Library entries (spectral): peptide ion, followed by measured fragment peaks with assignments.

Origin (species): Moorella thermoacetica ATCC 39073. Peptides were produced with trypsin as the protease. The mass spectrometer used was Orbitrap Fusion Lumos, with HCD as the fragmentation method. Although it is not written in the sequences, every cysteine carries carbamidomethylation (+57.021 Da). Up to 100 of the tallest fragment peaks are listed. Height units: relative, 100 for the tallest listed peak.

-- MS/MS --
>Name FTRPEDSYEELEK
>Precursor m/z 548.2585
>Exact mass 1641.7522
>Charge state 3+
No.	m/z (Th)	rel. int.	assignment
1	120.081	100.0	immonium F
2	129.102	16.5	y1-H2O
3	130.087	16.0	y1-NH3
4	136.076	87.0	immonium Y
5	147.113	26.3	y1
6	176.107	17.8
7	178.249	10.7
8	187.107	3.0
9	195.087	3.1
10	197.128	3.2
11	199.107	4.1	PE-CO internal
12	201.122	3.2
13	215.138	4.4	EL-CO internal
14	221.129	18.5	a2
15	223.106	13.5	SY-CO internal
16	227.101	6.0	PE internal
17	240.134	8.3
18	241.129	7.6
19	243.133	9.4	EL internal
20	249.124	7.8	b2
21	251.102	3.2	SY internal
22	258.144	29.4	y2-H2O
23	259.093	12.6	EE internal
24	265.118	7.8	YE-CO internal
25	276.155	29.7	y2
26	293.112	5.9	YE internal
27	302.163	3.3
28	316.164	3.4	b5^2
29	324.130	4.6
30	336.155	5.3
31	342.128	6.1	PED internal
32	354.165	6.8	EEL-H2O internal
33	372.177	5.9	EEL internal
34	373.677	7.6	b6^2
35	389.239	26.1	y3
36	405.225	16.6	b3
37	405.697	4.5	y6^2
38	408.190	4.5	b7-H2O^2
39	417.192	11.9	b7^2
40	422.155	6.0	YEE internal
41	435.233	3.7
42	456.256	4.4
43	475.721	11.1
44	484.252	5.5	TRPE internal
45	484.727	10.5
46	489.716	4.4	b8-H2O^2
47	498.233	8.6	RPED internal
48	498.726	2.9	b8^2
49	499.224	3.3	b8^2 13C
50	500.274	14.1	y4-H2O
51	501.215	3.8
52	518.283	35.2	y4
53	530.289	3.1
54	554.240	3.0	b9-H2O^2
55	585.265	2.8
56	599.279	20.1
57	603.324	3.8	a5
58	609.267	3.3
59	611.304	3.2
60	619.773	2.9	y10^2
61	629.313	24.4	y5-H2O
62	631.320	13.5	b5
63	647.325	75.1	y5
64	657.392	5.3
65	668.300	5.0
66	674.360	5.4
67	686.307	7.6
68	688.819	5.2	y11-H2O^2
69	697.826	25.5	y11^2
70	728.337	3.8	b6-H2O
71	730.334	4.2
72	730.847	2.9
73	739.345	21.5	y12-H2O^2
74	746.347	66.8	b6
75	748.350	86.5	y12^2
76	753.343	8.4
77	803.368	4.3
78	805.384	7.9	a7
79	810.390	30.9	y6
80	815.371	28.1	b7-H2O
81	833.380	65.3	b7
82	849.377	4.8
83	879.418	3.0	y7-H2O
84	897.417	17.5	y7
85	900.521	5.2
86	968.441	7.4	a8
87	978.424	13.4	b8-H2O
88	988.392	2.8
89	996.438	14.6	b8
90	1006.405	6.3
91	1012.445	8.1	y8
92	1107.462	15.6
93	1119.491	3.0
94	1125.471	3.9
95	1220.558	7.9
96	1221.539	4.1
97	1238.546	6.0	y10
98	1254.509	7.8
99	1255.532	4.2
100	1349.591	8.9	b11-H2O
Confidence: almost certain, 99%

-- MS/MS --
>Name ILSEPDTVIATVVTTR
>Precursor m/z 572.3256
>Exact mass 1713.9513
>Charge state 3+
No.	m/z (Th)	rel. int.	assignment
1	120.080	8.0
2	129.101	6.5
3	130.086	4.6
4	136.076	10.9
5	145.097	3.9
6	147.112	8.8
7	157.133	3.9	IA-CO internal
8	171.148	3.7
9	173.129	11.8	LS-CO internal
10	175.119	11.1	y1
11	178.238	15.2
12	178.258	12.5
13	185.128	4.7	IA internal
14	189.086	4.3	SE-CO internal
15	199.181	45.3	a2
16	201.123	9.8	LS internal
17	213.087	13.1	PD internal
18	217.080	4.9	SE internal
19	227.176	22.8	b2
20	231.097	3.9
21	233.129	54.0
22	245.127	6.6
23	259.139	6.7	y2-NH3
24	261.124	19.6
25	268.164	6.0
26	276.168	10.6	y2
27	283.144	4.6
28	294.182	13.9
29	296.126	11.1	SEP-H2O internal
30	296.198	4.2	b3-H2O
31	311.140	5.9
32	312.156	4.8	LSE-H2O internal
33	314.135	15.5	SEP internal
34	314.208	5.7	b3
35	330.168	3.7	LSE internal
36	360.189	5.2	y3-NH3
37	365.215	6.6	y7-H2O^2
38	369.181	4.5
39	369.689	3.8
40	377.215	25.9	y3
41	385.206	4.2
42	392.197	4.6
43	395.193	10.8
44	413.203	19.9	PDTV internal
45	425.239	6.6	b4-H2O
46	428.225	3.7
47	443.251	4.8	b4
48	459.254	3.6	y4-NH3
49	476.283	94.3	y4
50	476.362	4.1
51	484.768	4.3
52	492.218	3.8
53	494.188	6.1
54	498.297	5.1
55	512.199	4.5
56	514.267	3.8
57	526.288	12.2	PDTVI internal
58	538.302	29.2
59	539.307	34.0
60	562.795	15.7
61	575.351	51.0	y5
62	593.257	9.7
63	597.323	5.3	PDTVIA internal
64	605.298	5.6
65	611.265	14.2
66	627.851	10.4	y12-H2O^2
67	639.375	5.7
68	651.383	7.5
69	652.390	7.9
70	655.331	6.4	b6
71	658.386	5.2	y6-H2O
72	676.273	5.0
73	676.400	79.6	y6
74	688.430	4.0
75	724.349	15.6
76	729.427	22.8	y7-H2O
77	730.421	4.7
78	738.374	14.8	b7-H2O
79	739.360	4.1
80	742.368	10.6
81	747.437	100.0	y7
82	756.381	14.6	b7
83	780.426	5.2
84	781.439	7.8
85	819.430	4.7
86	837.434	25.2	b8-H2O
87	842.510	23.3	y8-H2O
88	855.448	24.7	b8
89	860.523	54.4	y8
90	881.480	13.0
91	882.479	51.9
92	959.589	4.6	y9
93	1027.534	5.1
94	1042.629	4.0	y10-H2O
95	1044.557	3.6
96	1045.548	29.2
97	1060.632	3.9	y10
98	1122.616	5.1
99	1175.662	3.9	y11
100	1272.713	7.0	y12
Confidence: almost certain, 99%

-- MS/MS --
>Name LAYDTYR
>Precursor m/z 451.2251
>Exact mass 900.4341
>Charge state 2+
No.	m/z (Th)	rel. int.	assignment
1	110.072	19.6
2	120.081	6.1
3	129.102	11.5
4	130.087	6.4
5	136.076	55.2	immonium Y
6	141.066	3.5
7	143.118	4.6
8	147.113	10.4
9	150.058	4.0
10	155.081	2.1
11	157.134	42.2	a2
12	158.093	5.9	y1-NH3
13	159.076	7.1
14	159.113	3.3
15	166.061	2.5
16	169.134	2.7
17	171.113	2.1
18	172.116	2.9
19	173.129	4.1
20	175.119	28.7	y1
21	178.240	4.2
22	183.149	1.8
23	185.129	18.0	b2
24	185.165	11.8
25	187.072	2.9
26	187.108	3.0
27	197.129	2.8
28	199.181	3.2
29	201.088	1.9
30	201.123	3.6
31	207.080	3.6
32	207.112	5.3
33	213.160	9.3
34	217.137	8.8
35	223.108	3.0
36	223.155	2.9
37	229.120	1.8
38	233.092	1.8
39	235.110	2.1
40	237.123	6.2	TY-CO internal
41	247.107	2.6	TY-H2O internal
42	251.103	5.1	YD-CO internal
43	251.150	4.4
44	257.139	9.3
45	258.143	13.2
46	260.197	2.1
47	265.119	4.9	TY internal
48	270.109	1.7
49	279.098	4.8	YD internal
50	283.142	1.7
51	285.135	9.8
52	286.137	15.5
53	293.115	3.1
54	304.128	7.2
55	313.154	1.9
56	314.159	3.8
57	321.156	7.7	y2-NH3
58	322.188	6.1
59	324.132	1.9
60	326.244	2.3
61	329.188	6.4
62	338.181	4.6	y2
63	357.253	3.4
64	359.240	2.0
65	362.135	2.8	YDT-H2O internal
66	380.144	4.1	YDT internal
67	395.163	1.7
68	395.208	1.9
69	415.196	4.5
70	422.204	3.3	y3-NH3
71	433.218	4.0
72	434.205	1.8
73	439.230	47.8	y3
74	459.267	2.0
75	477.242	12.6
76	488.285	4.4
77	494.235	3.7
78	517.274	1.9
79	530.305	2.5
80	536.247	3.2	y4-H2O
81	537.234	3.2	y4-NH3
82	554.257	34.7	y4
83	560.316	4.5
84	565.272	6.7
85	575.292	1.7
86	576.310	10.2
87	588.309	2.0
88	601.342	4.0
89	657.368	11.3
90	689.394	13.7
91	690.382	1.9
92	699.310	3.1	y5-H2O
93	700.295	4.3	y5-NH3
94	714.425	3.8
95	715.413	11.1
96	717.320	100.0	y5
97	753.327	1.7
98	788.356	62.3	y6
99	789.344	4.2
100	802.477	2.0
Confidence: almost certain, 99%